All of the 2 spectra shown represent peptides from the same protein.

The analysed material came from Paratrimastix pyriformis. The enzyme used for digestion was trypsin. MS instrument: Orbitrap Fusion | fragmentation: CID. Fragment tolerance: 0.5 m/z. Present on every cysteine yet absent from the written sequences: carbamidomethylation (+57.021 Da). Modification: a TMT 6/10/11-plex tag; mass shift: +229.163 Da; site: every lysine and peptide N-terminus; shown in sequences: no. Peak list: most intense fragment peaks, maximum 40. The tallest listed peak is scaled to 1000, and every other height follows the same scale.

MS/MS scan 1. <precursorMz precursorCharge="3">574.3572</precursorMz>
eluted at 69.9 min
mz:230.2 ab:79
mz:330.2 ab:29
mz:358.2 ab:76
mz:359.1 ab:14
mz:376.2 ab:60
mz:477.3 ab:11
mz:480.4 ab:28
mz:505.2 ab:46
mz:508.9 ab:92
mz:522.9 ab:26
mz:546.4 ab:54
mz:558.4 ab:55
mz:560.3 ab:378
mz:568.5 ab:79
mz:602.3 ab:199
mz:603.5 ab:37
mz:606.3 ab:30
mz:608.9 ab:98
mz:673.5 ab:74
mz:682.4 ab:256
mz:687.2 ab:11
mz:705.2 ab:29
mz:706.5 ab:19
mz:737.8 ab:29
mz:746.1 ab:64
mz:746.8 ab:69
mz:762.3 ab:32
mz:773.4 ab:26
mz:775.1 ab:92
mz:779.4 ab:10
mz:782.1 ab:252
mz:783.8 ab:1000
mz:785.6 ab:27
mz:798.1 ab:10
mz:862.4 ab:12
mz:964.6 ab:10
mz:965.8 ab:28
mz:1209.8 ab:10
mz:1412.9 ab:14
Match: QFTVGKPEK
Estimated probability: 0.99
Interpreted peaks: 376.2 is y1, 602.3 is y3, 480.4 is y4^2+, 508.9 is y5^2+, 558.4 is y6^2+, 682.4 is y8^2+, 606.3 is b3, 705.2 is b4, 762.3 is b5, 560.3 is b6^2+, 330.2 is a1, 608.9 is y7^2+ or b7^2+, 568.5 is p-H2O^3+, 603.5 is y3 M+1

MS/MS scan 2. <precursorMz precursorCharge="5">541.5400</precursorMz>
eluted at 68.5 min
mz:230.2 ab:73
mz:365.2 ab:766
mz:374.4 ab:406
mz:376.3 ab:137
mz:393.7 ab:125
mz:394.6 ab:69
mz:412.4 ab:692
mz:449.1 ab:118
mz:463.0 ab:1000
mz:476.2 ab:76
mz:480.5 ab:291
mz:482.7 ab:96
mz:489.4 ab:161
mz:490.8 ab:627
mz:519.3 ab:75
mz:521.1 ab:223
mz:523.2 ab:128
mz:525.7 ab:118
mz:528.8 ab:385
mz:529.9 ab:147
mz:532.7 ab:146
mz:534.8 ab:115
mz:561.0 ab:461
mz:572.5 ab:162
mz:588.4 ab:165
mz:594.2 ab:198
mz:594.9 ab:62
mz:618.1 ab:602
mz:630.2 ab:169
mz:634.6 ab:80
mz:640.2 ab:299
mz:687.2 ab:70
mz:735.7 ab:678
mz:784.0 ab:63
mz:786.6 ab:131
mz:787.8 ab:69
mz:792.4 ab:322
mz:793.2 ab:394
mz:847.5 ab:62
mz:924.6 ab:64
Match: KSLHPVNPNDKPTVIK
Estimated probability: 0.99
Interpreted peaks: 376.3 is y1, 489.4 is y2, 588.4 is y3, 786.6 is y5, 393.7 is y5^2+, 572.5 is y6^2+, 630.2 is y7^2+, 687.2 is y8^2+, 735.7 is y9^2+, 490.8 is y9^3+, 792.4 is y10^2+, 528.8 is y10^3+, 594.2 is y12^3+, 924.6 is b4, 463.0 is b4^2+, 561.0 is b6^2+, 618.1 is b7^2+, 482.7 is b9^3+, 521.1 is b10^3+

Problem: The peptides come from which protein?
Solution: 60S ribosomal protein L3 (PAPYR_9099, A0ABQ8UBZ4).

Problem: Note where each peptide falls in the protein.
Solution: KSLHPVNPNDKPTVIK (336-351), QFTVGKPEK (373-381).

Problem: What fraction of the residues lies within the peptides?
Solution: They account for 25 of the protein's 390 residues (6%).